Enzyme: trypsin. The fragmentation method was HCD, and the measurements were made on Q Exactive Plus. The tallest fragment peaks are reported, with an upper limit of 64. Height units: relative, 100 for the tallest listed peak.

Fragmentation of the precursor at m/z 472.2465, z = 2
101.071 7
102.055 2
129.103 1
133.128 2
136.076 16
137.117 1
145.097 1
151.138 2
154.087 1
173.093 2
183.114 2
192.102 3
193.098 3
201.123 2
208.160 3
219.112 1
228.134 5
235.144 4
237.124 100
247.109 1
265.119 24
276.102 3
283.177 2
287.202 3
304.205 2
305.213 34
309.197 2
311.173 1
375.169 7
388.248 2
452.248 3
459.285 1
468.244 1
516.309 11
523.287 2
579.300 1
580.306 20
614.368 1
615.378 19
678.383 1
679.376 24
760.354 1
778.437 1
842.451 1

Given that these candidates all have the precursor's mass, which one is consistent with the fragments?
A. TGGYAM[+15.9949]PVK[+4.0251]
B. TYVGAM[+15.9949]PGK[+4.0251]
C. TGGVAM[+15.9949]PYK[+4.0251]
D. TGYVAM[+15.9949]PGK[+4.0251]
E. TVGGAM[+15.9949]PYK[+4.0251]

Candidate B, TYVGAM[+15.9949]PGK[+4.0251]. Compare the matched b and y ions: 2 for A, 8 for B, 2 for C, 6 for D and 3 for E.

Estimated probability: 99%
Assigned peaks:
* 151.138 = y1
* 208.160 = y2
* 305.213 = y3
* 452.248 = y4
* 523.287 = y5
* 580.306 = y6
* 679.376 = y7
* 265.119 = b2
* 133.128 = y1-H2O
* 287.202 = y3-H2O
* 388.248 = y4-CH4SO
* 459.285 = y5-CH4SO
* 516.309 = y6-CH4SO
* 615.378 = y7-CH4SO
* 778.437 = y8-CH4SO
* 247.109 = b2-H2O
* 237.124 = a2
* 228.134 = int(VGA)
* 276.102 = int(GAM[+15.9949])
* 375.169 = int(VGAM[+15.9949])
* 136.076 = imm. Y